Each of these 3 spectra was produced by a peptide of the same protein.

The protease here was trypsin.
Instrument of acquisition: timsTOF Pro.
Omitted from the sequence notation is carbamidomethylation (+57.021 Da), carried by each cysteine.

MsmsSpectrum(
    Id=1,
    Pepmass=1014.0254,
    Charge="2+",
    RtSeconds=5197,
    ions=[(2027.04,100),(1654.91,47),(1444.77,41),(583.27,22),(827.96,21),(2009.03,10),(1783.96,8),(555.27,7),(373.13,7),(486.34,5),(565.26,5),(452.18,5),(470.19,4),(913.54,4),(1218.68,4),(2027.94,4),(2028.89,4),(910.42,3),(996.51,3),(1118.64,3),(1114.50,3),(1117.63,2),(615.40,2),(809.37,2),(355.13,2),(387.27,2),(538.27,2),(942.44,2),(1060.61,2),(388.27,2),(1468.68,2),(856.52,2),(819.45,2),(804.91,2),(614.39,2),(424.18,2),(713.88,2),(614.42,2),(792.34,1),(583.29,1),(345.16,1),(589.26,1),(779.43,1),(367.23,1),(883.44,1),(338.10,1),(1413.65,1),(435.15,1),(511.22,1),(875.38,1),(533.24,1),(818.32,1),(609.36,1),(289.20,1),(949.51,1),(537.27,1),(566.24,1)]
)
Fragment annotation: 387.27 y3 +VLR; 486.34 y4 +V; 614.39 y5 +Q; 856.52 y7 +EL; 913.54 y8 +G; 1060.61 y9 +F; 1117.63 y10 +G; 1218.68 y11 +T; 1444.77 y13 +PE; 779.43 y14++ +L; 1654.91 y15 +P; 827.96 y15++; 1783.96 y16 +E; 949.51 y17++ +N; 373.13 b3 +ENE; 470.19 b4 +P; 583.27 b5 +L; 809.37 b7 +PE; 910.42 b8 +T; 1114.50 b10 +GF; 1413.65 b13 +GEL; 713.88 y13-H2O++; 819.45 y15-NH3++; 355.13 b3-H2O; 452.18 b4-H2O; 565.26 b5-H2O; 566.24 b5-NH3; 792.34 b7-NH3; 555.27 a5; 2027.04 parent; 589.26 PETGFG internal; 1118.64 y10 iso1
Proposed peptide: ENEPLPETGFGELQVVLR [0.99]

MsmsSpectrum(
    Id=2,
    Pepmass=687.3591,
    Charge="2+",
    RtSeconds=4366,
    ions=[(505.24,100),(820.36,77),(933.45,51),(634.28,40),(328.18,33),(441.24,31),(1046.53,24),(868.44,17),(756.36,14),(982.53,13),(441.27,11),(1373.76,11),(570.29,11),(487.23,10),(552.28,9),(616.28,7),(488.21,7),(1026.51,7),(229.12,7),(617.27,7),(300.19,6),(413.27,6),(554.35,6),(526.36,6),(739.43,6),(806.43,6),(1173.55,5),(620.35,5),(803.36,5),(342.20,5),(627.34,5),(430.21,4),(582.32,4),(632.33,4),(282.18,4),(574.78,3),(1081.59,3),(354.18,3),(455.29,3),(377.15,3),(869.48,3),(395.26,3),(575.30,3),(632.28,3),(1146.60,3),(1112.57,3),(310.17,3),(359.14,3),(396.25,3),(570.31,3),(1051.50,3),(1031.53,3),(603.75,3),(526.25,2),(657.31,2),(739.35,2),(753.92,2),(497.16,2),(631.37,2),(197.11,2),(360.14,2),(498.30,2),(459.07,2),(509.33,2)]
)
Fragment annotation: 505.24 y4; 634.28 y5 +E; 820.36 y6 +W; 933.45 y7 +L; 1046.53 y8 +L; 229.12 b2 +ID; 328.18 b3 +V; 441.27 b4 +L; 554.35 b5 +L; 869.48 b7 +WE; 441.24 y4-CH4SO; 487.23 y4-H2O; 488.21 y4-NH3; 570.29 y5-CH4SO; 616.28 y5-H2O; 756.36 y6-CH4SO; 982.53 y8-CH4SO; 1081.59 y9-CH4SO; 310.17 b3-H2O; 300.19 a3; 413.27 a4; 359.14 PM[Oxidation]N internal
Proposed peptide: IDVLLWEPM[Oxidation]NK [0.99]

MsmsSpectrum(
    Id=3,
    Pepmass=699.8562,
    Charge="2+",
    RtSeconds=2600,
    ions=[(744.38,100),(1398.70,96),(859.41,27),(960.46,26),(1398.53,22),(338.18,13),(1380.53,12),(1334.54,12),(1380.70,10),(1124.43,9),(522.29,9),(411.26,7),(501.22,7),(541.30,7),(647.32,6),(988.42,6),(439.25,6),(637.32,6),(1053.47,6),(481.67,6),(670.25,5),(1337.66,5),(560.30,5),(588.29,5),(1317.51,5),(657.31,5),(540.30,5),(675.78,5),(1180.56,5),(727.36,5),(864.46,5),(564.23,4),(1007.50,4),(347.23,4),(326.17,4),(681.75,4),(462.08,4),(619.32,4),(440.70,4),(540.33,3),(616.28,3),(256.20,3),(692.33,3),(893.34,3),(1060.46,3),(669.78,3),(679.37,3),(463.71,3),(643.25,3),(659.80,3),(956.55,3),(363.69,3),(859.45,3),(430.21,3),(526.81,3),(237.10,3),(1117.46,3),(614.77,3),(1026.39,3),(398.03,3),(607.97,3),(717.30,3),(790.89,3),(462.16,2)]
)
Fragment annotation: 560.30 y4; 647.32 y5 +S; 744.38 y6 +P; 859.41 y7 +D; 430.21 y7++; 960.46 y8 +T; 326.17 b3 +[Gln->pyro-Glu]-QLT; 439.25 b4 +L; 540.30 b5 +T; 727.36 y6-NH3; 363.69 y6-H2O++; 522.29 b5-H2O; 637.32 b6-H2O; 411.26 a4; 1398.70 parent; 501.22 PSCR internal
Proposed peptide: [Gln->pyro-Glu]-QLTLTDPSCRPK [0.99]

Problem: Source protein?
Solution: Zona pellucida sperm-binding protein 2-like (LOC109044961, A0A9R0ALT4, Cyprinus carpio).

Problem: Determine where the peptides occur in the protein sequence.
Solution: IDVLLWEPMNK (595-605), QLTLTDPSCRPK (647-658), ENEPLPETGFGELQVVLR (740-757).

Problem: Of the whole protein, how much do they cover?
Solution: A total of 41 of 928 residues (4%).